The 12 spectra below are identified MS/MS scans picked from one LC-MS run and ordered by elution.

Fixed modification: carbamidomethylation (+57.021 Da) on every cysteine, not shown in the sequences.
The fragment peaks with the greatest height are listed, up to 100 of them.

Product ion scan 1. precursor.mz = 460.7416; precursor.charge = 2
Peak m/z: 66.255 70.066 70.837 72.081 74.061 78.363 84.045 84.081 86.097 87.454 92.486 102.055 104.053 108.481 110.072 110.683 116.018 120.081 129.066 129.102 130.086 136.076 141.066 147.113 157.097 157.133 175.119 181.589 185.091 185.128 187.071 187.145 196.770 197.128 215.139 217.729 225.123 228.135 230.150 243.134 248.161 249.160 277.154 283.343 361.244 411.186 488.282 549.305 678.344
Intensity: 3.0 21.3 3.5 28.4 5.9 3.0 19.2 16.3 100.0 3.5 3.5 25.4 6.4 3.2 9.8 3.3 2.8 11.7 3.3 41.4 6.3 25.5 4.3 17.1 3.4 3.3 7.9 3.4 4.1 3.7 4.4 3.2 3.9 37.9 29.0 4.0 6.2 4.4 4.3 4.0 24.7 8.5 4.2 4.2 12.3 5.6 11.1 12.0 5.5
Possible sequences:
1. ELEGMITK (99%)
Mods: none
Taxon: Dicentrarchus labrax
Peaks accounted for: imm T at 74.061 | imm E-H2O at 84.045 | imm K-NH3 at 84.081 | imm L/I at 86.097 | a1 at 102.055 | imm M at 104.053 | y1-H2O at 129.102 | y1-NH3 at 130.086 | y1 at 147.113 | internal EG at 187.071 | a2 at 215.139 | b2-H2O at 225.123 | y2-H2O at 230.150 | b2 at 243.134 | y2 at 248.161 | y3 at 361.244 | b4-H2O at 411.186 | y5 at 549.305 | y6 at 678.344

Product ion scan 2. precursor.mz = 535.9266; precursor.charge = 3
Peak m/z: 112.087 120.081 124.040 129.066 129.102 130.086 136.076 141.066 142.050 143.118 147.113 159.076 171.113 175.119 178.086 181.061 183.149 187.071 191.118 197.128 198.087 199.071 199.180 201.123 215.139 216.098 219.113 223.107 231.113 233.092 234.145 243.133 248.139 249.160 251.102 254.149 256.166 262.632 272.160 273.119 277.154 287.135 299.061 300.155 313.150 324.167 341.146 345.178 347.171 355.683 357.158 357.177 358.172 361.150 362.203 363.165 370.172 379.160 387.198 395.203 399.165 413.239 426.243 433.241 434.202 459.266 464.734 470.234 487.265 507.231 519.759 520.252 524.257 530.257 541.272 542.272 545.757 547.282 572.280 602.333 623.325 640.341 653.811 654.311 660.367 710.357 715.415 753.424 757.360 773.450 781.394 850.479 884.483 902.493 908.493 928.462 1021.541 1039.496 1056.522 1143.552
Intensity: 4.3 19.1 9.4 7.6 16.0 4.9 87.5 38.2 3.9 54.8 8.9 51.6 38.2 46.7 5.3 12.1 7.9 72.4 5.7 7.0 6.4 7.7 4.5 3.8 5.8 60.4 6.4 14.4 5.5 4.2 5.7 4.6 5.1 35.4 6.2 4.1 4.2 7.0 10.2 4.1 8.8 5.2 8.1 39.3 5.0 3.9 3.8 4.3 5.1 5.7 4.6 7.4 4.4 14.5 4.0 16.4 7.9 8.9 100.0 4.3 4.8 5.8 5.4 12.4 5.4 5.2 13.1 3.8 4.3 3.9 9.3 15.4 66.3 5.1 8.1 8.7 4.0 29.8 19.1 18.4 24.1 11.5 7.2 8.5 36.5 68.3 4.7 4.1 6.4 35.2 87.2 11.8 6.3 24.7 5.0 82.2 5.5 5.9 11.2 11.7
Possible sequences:
1. GEIYSQFASVHPDR (99%)
Mods: none
Taxon: Dicentrarchus labrax
Peaks accounted for: imm R-NH3 at 112.087 | imm F at 120.081 | imm Y at 136.076 | a2 at 159.076 | y1 at 175.119 | b2 at 187.071 | internal FA-CO at 191.118 | internal SQ-H2O at 198.087 | internal EI-CO at 215.139 | internal SQ at 216.098 | internal FA at 219.113 | internal YS-CO at 223.107 | internal YS-H2O at 233.092 | internal EI at 243.133 | internal IY-CO at 249.160 | internal YS at 251.102 | y4²⁺ at 262.632 | a3 at 272.160 | y2-NH3 at 273.119 | internal IY at 277.154 | b3 at 300.155 | internal SVH at 324.167 | y6-NH3²⁺ at 347.171 | y6²⁺ at 355.683 | internal YSQ-H2O at 361.150 | internal SQF at 363.165 | y3-NH3 at 370.172 | internal YSQ at 379.160 | y3 at 387.198 | internal ASVH at 395.203 | internal SQFA at 434.202 | y8²⁺ at 464.734 | y4-NH3 at 507.231 | y9-H2O²⁺ at 519.759 | y9-NH3²⁺ at 520.252 | y4 at 524.257 | y10²⁺ at 572.280 | y5 at 623.325 | y11²⁺ at 653.811 | y11²⁺ iso1 at 654.311 | y6 at 710.357 | y7 at 781.394 | y8 at 928.462 | y9-NH3 at 1039.496 | y9 at 1056.522 | y10 at 1143.552

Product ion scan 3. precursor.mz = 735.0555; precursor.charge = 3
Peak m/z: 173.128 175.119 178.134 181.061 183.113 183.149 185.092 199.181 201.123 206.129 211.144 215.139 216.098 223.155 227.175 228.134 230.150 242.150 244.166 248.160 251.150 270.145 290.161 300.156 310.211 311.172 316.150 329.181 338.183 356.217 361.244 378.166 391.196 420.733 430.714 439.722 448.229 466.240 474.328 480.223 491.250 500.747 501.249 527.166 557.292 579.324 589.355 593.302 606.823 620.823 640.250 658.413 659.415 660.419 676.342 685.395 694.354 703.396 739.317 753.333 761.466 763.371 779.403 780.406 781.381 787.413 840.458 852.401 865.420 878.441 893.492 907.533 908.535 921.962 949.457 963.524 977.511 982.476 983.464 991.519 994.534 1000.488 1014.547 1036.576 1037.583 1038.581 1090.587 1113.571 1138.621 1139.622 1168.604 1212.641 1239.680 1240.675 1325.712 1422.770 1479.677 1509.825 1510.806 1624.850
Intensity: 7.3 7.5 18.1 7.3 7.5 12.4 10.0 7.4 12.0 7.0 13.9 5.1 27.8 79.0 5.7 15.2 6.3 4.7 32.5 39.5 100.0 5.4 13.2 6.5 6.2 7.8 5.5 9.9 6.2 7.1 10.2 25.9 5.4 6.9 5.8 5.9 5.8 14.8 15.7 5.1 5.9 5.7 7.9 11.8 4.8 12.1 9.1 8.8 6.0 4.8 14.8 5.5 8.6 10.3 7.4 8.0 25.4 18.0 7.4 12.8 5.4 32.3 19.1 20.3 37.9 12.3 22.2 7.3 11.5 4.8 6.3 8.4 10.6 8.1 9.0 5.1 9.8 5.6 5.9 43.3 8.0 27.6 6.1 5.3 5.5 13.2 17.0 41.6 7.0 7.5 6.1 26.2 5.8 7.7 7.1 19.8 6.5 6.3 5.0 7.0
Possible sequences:
1. HLSQLDSPIVLCHNDLLTK (99%)
Mods: only the fixed ones
Taxon: Dicentrarchus labrax
Peaks accounted for: internal LS-CO at 173.128 | internal LS-H2O at 183.113 | internal PI-CO at 183.149 | internal SP at 185.092 | internal LL-CO at 199.181 | internal LS at 201.123 | internal PI at 211.144 | internal LT at 215.139 | internal SQ at 216.098 | a2 at 223.155 | internal LL at 227.175 | y2-H2O at 230.150 | internal QL at 242.150 | y2 at 248.160 | b2 at 251.150 | internal PIV at 310.211 | internal LSQ-H2O at 311.172 | internal LDS at 316.150 | internal LSQ at 329.181 | b3 at 338.183 | y3 at 361.244 | b7²⁺ at 391.196 | y7²⁺ at 420.733 | b8-H2O²⁺ at 430.714 | b8²⁺ at 439.722 | b4-H2O at 448.229 | b4 at 466.240 | y4 at 474.328 | internal HNDL at 480.223 | y8²⁺ at 500.747 | internal CHND at 527.166 | y9²⁺ at 557.292 | b5 at 579.324 | y5 at 589.355 | y10²⁺ at 606.823 | b6-H2O at 676.342 | b6 at 694.354 | y6 at 703.396 | b7-H2O at 763.371 | b7 at 781.381 | y7 at 840.458 | b15²⁺ at 865.420 | b8 at 878.441 | b16²⁺ at 921.962 | a9 at 963.524 | y8-H2O at 982.476 | y8-NH3 at 983.464 | b9 at 991.519 | y8 at 1000.488 | b10 at 1090.587 | y9 at 1113.571 | y10 at 1212.641 | y11 at 1325.712 | y12 at 1422.770

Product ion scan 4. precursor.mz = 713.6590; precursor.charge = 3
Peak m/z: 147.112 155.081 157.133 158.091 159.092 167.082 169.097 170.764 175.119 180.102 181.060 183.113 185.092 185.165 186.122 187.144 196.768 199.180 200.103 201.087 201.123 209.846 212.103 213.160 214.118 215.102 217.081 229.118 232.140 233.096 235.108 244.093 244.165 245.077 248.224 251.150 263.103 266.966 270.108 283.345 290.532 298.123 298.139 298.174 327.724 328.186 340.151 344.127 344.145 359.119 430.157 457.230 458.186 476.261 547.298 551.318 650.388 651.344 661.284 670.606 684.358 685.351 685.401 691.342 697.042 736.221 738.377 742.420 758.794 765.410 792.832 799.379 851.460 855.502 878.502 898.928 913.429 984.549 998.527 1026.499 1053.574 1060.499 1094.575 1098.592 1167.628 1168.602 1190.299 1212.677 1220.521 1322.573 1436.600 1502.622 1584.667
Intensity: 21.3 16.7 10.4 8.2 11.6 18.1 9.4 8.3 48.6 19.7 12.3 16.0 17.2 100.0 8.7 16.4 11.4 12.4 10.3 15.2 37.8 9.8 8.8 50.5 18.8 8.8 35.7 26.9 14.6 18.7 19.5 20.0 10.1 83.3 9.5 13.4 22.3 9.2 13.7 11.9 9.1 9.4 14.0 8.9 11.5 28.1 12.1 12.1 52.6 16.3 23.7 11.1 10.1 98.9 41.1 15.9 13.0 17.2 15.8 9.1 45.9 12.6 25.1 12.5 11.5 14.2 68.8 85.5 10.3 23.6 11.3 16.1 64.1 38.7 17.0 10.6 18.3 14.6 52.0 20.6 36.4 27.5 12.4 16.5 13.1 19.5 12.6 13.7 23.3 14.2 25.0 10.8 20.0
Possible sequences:
1. IVDEVFDTCFNDHAPFGR (99%)
Mods: only the fixed ones
Taxon: Dicentrarchus labrax
Peaks accounted for: y1-NH3 at 158.091 | y1 at 175.119 | a2 at 185.165 | b2 at 213.160 | y2 at 232.140 | b3 at 328.186 | internal VDE at 344.145 | b4 at 457.230 | y4 at 476.261 | y5 at 547.298 | y11²⁺ at 661.284 | y6 at 684.358 | b6-H2O at 685.351 | y7 at 799.379 | y8 at 913.429 | y9 at 1060.499 | y10 at 1220.521 | b11-H2O at 1322.573 | y12 at 1436.600

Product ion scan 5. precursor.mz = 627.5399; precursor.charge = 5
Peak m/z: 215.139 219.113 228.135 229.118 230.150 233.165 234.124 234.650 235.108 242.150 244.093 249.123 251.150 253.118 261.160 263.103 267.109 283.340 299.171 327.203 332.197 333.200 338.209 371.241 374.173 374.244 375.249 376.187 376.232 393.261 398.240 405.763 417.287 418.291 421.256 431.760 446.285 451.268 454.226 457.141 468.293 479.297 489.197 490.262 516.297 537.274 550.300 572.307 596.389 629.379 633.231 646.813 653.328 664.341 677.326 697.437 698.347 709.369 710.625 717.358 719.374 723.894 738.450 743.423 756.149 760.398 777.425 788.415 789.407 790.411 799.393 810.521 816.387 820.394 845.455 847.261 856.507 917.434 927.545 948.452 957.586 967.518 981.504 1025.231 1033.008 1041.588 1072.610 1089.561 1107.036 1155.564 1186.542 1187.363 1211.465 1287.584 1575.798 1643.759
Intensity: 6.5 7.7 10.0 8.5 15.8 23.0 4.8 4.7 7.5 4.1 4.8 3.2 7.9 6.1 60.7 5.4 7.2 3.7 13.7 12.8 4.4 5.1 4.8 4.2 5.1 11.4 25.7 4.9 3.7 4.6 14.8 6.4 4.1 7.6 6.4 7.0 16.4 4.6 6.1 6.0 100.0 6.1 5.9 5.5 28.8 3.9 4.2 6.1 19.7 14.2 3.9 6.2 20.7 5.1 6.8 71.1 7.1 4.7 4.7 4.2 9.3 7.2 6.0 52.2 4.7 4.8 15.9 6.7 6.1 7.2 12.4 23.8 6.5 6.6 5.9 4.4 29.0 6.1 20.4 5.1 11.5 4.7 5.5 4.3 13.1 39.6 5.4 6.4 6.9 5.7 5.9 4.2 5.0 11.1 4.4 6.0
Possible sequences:
1. IGILHENITTVRPEDPFEDFITKPPVR (90%)
Mods: none
Peaks accounted for: y4²⁺ at 234.650 | internal TKP at 327.203 | b6²⁺ at 332.197 | y3 at 371.241 | internal PFE at 374.173 | internal DFI at 376.187 | y7²⁺ at 405.763 | internal GILH at 421.256 | y4-NH3 at 451.268 | y4 at 468.293 | y8²⁺ at 479.297 | internal EDPF at 489.197 | y5 at 596.389 | y6 at 697.437 | b7-NH3 at 760.398 | b7 at 777.425 | y7 at 810.521 | y8 at 957.586 | y9 at 1072.610

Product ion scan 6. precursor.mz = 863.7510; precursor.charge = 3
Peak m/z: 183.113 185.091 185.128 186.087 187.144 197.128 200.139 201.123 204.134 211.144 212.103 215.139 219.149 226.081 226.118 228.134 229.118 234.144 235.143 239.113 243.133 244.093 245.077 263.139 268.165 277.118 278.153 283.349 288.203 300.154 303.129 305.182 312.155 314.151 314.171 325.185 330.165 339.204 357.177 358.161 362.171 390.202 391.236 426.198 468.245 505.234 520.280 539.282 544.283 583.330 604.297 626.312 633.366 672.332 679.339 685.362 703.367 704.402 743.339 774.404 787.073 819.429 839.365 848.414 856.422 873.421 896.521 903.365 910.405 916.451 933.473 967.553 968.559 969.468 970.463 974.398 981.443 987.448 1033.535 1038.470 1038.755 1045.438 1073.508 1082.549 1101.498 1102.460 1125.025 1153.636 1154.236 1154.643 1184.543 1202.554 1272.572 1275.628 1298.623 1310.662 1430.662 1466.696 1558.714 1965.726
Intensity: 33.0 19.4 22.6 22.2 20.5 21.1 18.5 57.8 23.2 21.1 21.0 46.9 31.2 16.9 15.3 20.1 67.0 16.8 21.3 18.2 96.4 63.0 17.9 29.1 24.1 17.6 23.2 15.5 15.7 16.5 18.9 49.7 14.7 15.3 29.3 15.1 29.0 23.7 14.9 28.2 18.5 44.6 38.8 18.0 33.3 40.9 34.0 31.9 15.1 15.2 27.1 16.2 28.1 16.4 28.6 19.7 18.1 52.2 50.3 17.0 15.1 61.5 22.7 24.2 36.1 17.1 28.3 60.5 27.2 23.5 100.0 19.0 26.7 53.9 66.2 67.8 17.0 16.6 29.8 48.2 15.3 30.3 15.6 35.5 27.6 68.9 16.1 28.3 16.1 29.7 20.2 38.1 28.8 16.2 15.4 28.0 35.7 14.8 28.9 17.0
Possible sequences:
1. LEFVDVATGSLGQGLGAACGM(ox)AYTGK (99%)
Mods: oxidation on M21
Taxon: Dicentrarchus labrax
Peaks accounted for: y2 at 204.134 | a2 at 215.139 | internal GLG at 228.134 | b2 at 243.133 | y3 at 305.182 | internal VDV at 314.171 | internal FVD at 362.171 | b3 at 390.202 | y4 at 468.245 | y5 at 539.282 | b5 at 604.297 | y7-CH4SO at 679.339 | b6 at 703.367 | y7 at 743.339 | b7 at 774.404 | y8-CH4SO at 839.365 | y8 at 903.365 | y9-CH4SO at 910.405 | y9 at 974.398 | y10-CH4SO at 981.443 | y11-CH4SO at 1038.470 | y10 at 1045.438 | y11 at 1102.460 | y13 at 1272.572

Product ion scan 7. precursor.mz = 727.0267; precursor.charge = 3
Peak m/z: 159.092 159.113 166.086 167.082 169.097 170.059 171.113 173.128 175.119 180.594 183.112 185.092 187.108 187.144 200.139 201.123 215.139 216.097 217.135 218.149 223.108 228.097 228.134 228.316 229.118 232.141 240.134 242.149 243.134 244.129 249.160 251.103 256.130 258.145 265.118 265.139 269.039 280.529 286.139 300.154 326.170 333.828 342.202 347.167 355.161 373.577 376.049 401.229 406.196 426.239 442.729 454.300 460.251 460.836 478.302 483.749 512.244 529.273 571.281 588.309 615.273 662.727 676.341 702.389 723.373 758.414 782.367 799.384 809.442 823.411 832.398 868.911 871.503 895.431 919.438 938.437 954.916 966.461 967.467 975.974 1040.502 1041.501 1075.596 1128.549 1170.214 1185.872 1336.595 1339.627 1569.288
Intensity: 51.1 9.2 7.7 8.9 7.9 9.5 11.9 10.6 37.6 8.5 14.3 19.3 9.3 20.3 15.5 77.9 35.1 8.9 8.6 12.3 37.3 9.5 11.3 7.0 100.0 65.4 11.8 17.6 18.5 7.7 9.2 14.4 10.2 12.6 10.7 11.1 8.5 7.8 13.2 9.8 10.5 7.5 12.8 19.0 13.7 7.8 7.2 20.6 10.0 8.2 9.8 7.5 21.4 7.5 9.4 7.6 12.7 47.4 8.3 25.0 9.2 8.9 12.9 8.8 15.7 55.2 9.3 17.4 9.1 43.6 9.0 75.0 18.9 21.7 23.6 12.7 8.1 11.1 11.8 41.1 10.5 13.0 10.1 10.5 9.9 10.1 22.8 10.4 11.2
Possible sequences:
1. VELTPFRPWDDFFPGAER (99%)
Mods: none
Peaks accounted for: imm W at 159.092 | y1 at 175.119 | a2 at 201.123 | b2 at 229.118 | y5²⁺ at 265.139 | b3 at 342.202 | internal PGAE at 355.161 | internal PFR at 401.229 | y5-NH3 at 512.244 | y5 at 529.273 | y6 at 676.341 | internal PFRPWD at 799.384 | y7 at 823.411 | y14²⁺ at 868.911 | y15²⁺ at 919.438 | y8 at 938.437 | y16-NH3²⁺ at 967.467 | y16²⁺ at 975.974 | y17²⁺ at 1040.502 | y11 at 1336.595 | b11-NH3 at 1339.627

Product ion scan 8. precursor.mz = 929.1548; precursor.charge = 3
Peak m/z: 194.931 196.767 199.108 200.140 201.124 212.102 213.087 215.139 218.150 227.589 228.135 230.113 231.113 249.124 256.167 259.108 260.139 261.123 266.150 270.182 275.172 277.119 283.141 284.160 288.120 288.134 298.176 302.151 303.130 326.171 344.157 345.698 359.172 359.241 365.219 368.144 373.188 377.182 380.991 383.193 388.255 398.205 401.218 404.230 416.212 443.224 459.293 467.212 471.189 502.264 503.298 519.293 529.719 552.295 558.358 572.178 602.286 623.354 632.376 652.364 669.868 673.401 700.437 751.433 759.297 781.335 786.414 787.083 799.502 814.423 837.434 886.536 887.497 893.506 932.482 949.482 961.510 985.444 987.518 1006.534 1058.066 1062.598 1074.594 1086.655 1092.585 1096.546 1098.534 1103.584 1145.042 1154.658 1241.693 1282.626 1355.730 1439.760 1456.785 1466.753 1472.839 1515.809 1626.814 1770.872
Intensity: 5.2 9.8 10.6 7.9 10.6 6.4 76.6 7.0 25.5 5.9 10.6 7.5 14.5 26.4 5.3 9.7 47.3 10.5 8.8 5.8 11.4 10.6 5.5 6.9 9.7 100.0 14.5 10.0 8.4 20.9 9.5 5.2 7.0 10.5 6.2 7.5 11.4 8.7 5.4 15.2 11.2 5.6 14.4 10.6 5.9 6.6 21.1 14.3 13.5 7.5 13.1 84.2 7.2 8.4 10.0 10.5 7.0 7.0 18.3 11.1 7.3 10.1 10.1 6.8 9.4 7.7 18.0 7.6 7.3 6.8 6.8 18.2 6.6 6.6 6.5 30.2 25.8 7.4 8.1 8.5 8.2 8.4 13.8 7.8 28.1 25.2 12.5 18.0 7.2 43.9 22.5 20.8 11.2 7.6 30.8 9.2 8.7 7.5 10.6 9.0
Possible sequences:
1. EFPDIPIGYSGHESGISISVAAVALGAK (90%)
Mods: none
Taxon: Dicentrarchus labrax
Peaks accounted for: y2-H2O at 200.140 | y2-NH3 at 201.124 | y2 at 218.150 | a2 at 249.124 | b2-H2O at 259.108 | y3 at 275.172 | b2 at 277.119 | y4 at 388.255 | y5 at 459.293 | b4-H2O at 471.189 | y6 at 558.358 | b5 at 602.286 | y8 at 700.437 | y9 at 799.502 | y10 at 886.536 | y21²⁺ at 987.518 | y12 at 1086.655 | y23²⁺ at 1092.585 | y16 at 1472.839
Probable co-eluting peptide: TWITNSPVADVAVVWAK, 2+, precursor 929.00. Ions: b2 at 288.134 | b3 at 401.218 | y3 at 404.230 | b4 at 502.264 | y4 at 503.298 | y6 at 673.401 | y8 at 887.497 | y11 at 1154.658 | y12 at 1241.693 | y13 at 1355.730 | y14 at 1456.785

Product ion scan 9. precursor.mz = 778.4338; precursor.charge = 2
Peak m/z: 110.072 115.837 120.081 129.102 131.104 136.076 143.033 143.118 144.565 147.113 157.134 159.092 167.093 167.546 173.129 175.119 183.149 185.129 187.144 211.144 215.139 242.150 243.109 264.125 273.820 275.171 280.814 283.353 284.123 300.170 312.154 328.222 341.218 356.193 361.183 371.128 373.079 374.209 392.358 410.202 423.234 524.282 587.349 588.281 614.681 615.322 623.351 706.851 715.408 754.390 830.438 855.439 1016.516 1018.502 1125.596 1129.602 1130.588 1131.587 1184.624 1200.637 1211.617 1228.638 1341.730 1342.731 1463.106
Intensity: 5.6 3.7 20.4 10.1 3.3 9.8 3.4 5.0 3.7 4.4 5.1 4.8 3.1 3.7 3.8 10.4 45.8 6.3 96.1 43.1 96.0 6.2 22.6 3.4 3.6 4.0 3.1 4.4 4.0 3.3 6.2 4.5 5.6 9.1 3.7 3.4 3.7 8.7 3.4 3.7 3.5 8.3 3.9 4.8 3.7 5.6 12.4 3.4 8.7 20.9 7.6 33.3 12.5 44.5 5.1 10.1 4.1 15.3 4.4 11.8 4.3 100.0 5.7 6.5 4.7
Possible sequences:
1. TIIPLYTMVTFTR (99%)
Mods: none
Peaks accounted for: imm F at 120.081 | imm Y at 136.076 | y1 at 175.119 | internal IP-CO at 183.149 | a2 at 187.144 | internal IP at 211.144 | b2 at 215.139 | b3 at 328.222 | internal PLY at 374.209 | y3 at 423.234 | y4 at 524.282 | y5 at 623.351 | y6 at 754.390 | y7 at 855.439 | y8 at 1018.502 | y9 at 1131.587 | y10-NH3 at 1211.617 | y10 at 1228.638 | y11 at 1341.730 | y11 iso1 at 1342.731

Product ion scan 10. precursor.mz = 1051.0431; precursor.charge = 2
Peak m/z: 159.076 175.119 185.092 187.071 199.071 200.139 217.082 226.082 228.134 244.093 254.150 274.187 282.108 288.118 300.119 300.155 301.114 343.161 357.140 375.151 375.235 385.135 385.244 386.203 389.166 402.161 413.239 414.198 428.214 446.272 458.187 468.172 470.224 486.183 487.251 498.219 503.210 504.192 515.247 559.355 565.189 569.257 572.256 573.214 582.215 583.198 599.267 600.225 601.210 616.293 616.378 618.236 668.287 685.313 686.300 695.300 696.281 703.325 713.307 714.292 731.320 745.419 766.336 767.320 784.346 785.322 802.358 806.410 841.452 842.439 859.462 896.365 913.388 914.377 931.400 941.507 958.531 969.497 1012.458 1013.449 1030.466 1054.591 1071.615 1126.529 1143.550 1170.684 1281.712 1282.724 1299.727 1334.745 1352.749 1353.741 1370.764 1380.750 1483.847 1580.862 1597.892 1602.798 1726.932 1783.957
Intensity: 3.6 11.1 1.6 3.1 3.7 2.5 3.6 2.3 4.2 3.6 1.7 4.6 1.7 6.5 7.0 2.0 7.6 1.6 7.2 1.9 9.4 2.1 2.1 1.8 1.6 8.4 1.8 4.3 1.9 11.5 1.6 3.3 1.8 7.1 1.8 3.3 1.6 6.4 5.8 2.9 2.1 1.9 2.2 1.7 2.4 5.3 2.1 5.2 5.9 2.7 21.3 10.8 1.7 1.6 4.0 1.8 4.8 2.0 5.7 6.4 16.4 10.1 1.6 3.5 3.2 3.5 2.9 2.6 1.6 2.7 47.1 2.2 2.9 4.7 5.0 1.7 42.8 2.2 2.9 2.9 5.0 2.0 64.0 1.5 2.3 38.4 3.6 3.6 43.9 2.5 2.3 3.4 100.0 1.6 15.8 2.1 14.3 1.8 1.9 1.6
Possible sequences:
1. DTTGENIAEVLVNEGLATVR (99%)
Mods: none
Taxon: Dicentrarchus labrax
Peaks accounted for: internal TG at 159.076 | y1 at 175.119 | internal GE at 187.071 | b2-H2O at 199.071 | internal NI-CO at 200.139 | b2 at 217.082 | internal EN-H2O at 226.082 | internal NI at 228.134 | internal EN at 244.093 | y2 at 274.187 | internal TGE at 288.118 | b3-H2O at 300.119 | internal AEV at 300.155 | internal GEN at 301.114 | internal VNE at 343.161 | b4-H2O at 357.140 | b4 at 375.151 | y3 at 375.235 | internal LATV at 385.244 | internal TTGE at 389.166 | internal TGEN at 402.161 | internal IAEV at 413.239 | internal GENI at 414.198 | internal ENIA at 428.214 | y4 at 446.272 | b5-H2O at 486.183 | b5 at 504.192 | y5 at 559.355 | b6-H2O at 600.225 | b6-NH3 at 601.210 | y6 at 616.378 | b6 at 618.236 | a7 at 703.325 | b7-H2O at 713.307 | b7-NH3 at 714.292 | b7 at 731.320 | y7 at 745.419 | b8-H2O at 784.346 | b8 at 802.358 | y8-H2O at 841.452 | y8-NH3 at 842.439 | y8 at 859.462 | b9-H2O at 913.388 | b9-NH3 at 914.377 | b9 at 931.400 | y9-NH3 at 941.507 | y9 at 958.531 | b10-H2O at 1012.458 | b10-NH3 at 1013.449 | b10 at 1030.466 | y10-NH3 at 1054.591 | y10 at 1071.615 | b11-NH3 at 1126.529 | b11 at 1143.550 | y11 at 1170.684 | y12-H2O at 1281.712 | y12-H2O iso1 at 1282.724 | y12 at 1299.727 | y13-H2O at 1352.749 | y13-NH3 at 1353.741 | y13 at 1370.764 | y14 at 1483.847 | y15-NH3 at 1580.862 | y15 at 1597.892 | y16 at 1726.932 | y17 at 1783.957

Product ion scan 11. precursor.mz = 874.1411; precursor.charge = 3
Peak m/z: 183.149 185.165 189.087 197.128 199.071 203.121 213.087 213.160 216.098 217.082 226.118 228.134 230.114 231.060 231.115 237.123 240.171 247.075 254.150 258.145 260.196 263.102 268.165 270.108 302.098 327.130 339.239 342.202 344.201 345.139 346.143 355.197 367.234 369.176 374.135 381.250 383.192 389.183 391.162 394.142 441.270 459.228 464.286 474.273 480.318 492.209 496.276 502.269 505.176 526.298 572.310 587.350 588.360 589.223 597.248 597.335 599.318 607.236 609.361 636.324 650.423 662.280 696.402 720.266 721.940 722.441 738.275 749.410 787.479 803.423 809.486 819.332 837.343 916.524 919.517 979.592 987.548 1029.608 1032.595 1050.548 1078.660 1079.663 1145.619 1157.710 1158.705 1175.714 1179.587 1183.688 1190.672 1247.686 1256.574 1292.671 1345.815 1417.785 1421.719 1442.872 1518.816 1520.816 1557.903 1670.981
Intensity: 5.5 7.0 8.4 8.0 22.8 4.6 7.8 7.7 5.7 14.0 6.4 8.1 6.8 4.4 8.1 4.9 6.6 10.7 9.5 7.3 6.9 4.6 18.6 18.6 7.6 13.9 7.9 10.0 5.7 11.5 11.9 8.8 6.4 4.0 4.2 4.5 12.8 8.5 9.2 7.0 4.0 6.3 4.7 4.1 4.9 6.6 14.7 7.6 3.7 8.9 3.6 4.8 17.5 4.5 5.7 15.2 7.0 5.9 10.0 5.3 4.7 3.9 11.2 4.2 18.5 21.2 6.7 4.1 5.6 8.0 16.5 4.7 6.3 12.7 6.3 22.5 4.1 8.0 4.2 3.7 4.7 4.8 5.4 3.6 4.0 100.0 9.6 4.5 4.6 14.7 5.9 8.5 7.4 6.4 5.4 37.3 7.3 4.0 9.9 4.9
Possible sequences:
1. DTQFDMVLLDPGLPVGILVAHELK (99%)
Mods: none
Peaks accounted for: internal VL-CO at 185.165 | a2 at 189.087 | internal PV at 197.128 | b2-H2O at 199.071 | internal MV-CO at 203.121 | internal DP at 213.087 | internal VL at 213.160 | b2 at 217.082 | internal TQ at 230.114 | internal MV at 231.115 | internal DM at 247.075 | internal PVG at 254.150 | y2 at 260.196 | internal FD at 263.102 | internal PGL at 268.165 | internal DPG at 270.108 | b3-H2O at 327.130 | internal LLD at 342.202 | internal MVL at 344.201 | b3 at 345.139 | internal DMV at 346.143 | internal GLPV at 367.234 | internal LDPG at 383.192 | internal QFD at 391.162 | internal FDM at 394.142 | internal VLLD at 441.270 | internal DMVL at 459.228 | internal PGLPV at 464.286 | internal PVGIL at 480.318 | b4 at 492.209 | y4 at 526.298 | y11²⁺ at 588.360 | b5-H2O at 589.223 | y5 at 597.335 | b5 at 607.236 | y6 at 696.402 | b6-H2O at 720.266 | y14²⁺ at 721.940 | y14²⁺ iso1 at 722.441 | b6 at 738.275 | y7 at 809.486 | b7-H2O at 819.332 | b7 at 837.343 | y9 at 979.592 | y10 at 1078.660 | y10 iso1 at 1079.663 | y11-H2O at 1157.710 | y11-H2O iso1 at 1158.705 | y11 at 1175.714 | y13 at 1345.815 | y14 at 1442.872 | y15 at 1557.903 | y16 at 1670.981

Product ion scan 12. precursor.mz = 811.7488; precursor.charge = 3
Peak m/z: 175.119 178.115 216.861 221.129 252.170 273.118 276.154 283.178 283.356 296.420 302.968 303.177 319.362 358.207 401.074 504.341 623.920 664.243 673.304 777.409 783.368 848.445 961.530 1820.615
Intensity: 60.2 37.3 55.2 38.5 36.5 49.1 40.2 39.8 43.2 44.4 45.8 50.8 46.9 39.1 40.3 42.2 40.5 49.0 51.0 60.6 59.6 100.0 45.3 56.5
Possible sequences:
1. TGNIFYSPFSISSALAMVMLGAR (90%)
Mods: none
Peaks accounted for: y1 at 175.119 | b3 at 273.118 | y3 at 303.177 | y7 at 777.409 | b7 at 783.368 | y8 at 848.445 | y9 at 961.530

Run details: The origin of the sample is Dicentrarchus labrax. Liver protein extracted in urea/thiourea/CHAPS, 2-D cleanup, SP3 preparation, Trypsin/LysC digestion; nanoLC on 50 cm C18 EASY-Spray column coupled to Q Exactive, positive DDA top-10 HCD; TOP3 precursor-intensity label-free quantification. Conditions of this sample: material: liver; time: 85 days of feeding. Cleaved with trypsin. Note that the instrument was Q Exactive.